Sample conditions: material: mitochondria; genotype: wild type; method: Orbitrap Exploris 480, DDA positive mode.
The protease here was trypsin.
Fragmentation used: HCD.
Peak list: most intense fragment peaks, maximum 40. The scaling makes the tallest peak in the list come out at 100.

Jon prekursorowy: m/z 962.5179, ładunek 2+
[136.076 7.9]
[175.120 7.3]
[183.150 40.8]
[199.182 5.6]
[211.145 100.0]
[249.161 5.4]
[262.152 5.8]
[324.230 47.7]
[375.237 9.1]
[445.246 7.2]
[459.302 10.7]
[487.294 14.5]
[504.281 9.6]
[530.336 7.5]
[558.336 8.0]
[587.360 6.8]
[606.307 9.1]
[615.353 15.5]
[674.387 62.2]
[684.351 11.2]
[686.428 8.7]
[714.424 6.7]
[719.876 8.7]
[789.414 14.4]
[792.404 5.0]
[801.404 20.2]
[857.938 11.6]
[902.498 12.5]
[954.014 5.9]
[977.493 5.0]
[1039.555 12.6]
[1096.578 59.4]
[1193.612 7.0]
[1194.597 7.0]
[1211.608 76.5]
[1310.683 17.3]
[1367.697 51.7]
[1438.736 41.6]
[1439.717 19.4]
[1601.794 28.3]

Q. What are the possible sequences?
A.
  PLIYAGVNGHLDGIELSR | confident

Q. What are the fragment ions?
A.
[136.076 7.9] Imm-Y
[175.120 7.3] y1
[183.150 40.8] a2
[199.182 5.6] none
[211.145 100.0] b2
[249.161 5.4] none
[262.152 5.8] y2
[324.230 47.7] b3
[375.237 9.1] y3
[445.246 7.2] none
[459.302 10.7] a4
[487.294 14.5] b4
[504.281 9.6] y4
[530.336 7.5] a5
[558.336 8.0] b5
[587.360 6.8] a6
[606.307 9.1] none
[615.353 15.5] b6
[674.387 62.2] y6
[684.351 11.2] none
[686.428 8.7] a7
[714.424 6.7] b7
[719.876 8.7] none
[789.414 14.4] y7
[792.404 5.0] y15-NH3++
[801.404 20.2] none
[857.938 11.6] none
[902.498 12.5] y8
[954.014 5.9] p-NH3++
[977.493 5.0] none
[1039.555 12.6] y9
[1096.578 59.4] y10
[1193.612 7.0] none
[1194.597 7.0] none
[1211.608 76.5] none
[1310.683 17.3] none
[1367.697 51.7] none
[1438.736 41.6] none
[1439.717 19.4] none
[1601.794 28.3] none

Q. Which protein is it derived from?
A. ATP synthase subunit alpha, mitochondrial (ATP1, P07251), residues 480 to 497.

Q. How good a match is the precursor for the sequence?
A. With a calculated m/z of 962.5180, the error comes to -0.1 ppm.